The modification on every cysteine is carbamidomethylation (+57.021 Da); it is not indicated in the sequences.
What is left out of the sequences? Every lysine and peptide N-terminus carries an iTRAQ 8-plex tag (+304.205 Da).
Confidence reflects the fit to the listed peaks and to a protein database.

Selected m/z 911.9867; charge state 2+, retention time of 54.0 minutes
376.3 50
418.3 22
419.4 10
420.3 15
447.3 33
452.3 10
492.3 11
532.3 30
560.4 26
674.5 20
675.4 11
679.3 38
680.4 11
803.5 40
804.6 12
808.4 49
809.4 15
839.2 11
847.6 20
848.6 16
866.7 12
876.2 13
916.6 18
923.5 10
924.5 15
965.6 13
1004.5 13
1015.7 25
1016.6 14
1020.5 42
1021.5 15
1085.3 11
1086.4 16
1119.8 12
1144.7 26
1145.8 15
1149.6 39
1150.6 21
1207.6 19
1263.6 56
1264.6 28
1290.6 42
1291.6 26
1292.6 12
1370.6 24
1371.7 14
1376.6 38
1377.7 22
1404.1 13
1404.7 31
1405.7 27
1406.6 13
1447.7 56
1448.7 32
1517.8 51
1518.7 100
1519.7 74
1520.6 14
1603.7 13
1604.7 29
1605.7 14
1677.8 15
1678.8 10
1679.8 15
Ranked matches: {"AALNELVECVGSTR": "99%"}
Formula: C69[13C]7H131N22[15N]O26S | Mass error: +1.5 ppm | Intensity explained: 51% | Precursor neutral mass: 1821.959 Da
Explained peaks: [(376.3, "b1"), (420.3, "y4"), (447.3, "b2"), (532.3, "a3"), (560.4, "b3"), (674.5, "b4"), (675.4, "b4+i"), (679.3, "y6"), (680.4, "y6+i"), (803.5, "b5"), (804.6, "b5+i"), (808.4, "y7"), (809.4, "y7+i"), (916.6, "b6"), (1015.7, "b7"), (1016.6, "b7+i"), (1020.5, "y9"), (1021.5, "y9+i"), (1144.7, "b8"), (1145.8, "b8+i"), (1149.6, "y10"), (1150.6, "y10+i"), (1263.6, "y11"), (1264.6, "y11+i"), (1376.6, "y12"), (1377.7, "y12+i"), (1447.7, "y13"), (1448.7, "y13+i")]

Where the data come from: Source organism: Rattus rattus. Sample details: material: INS-1E insulinoma cells; strain: INS-1E. Proteins were cut into peptides with trypsin. Measured on LTQ Orbitrap Velos (CID). MS2 resolution: low (0.5 m/z tolerance).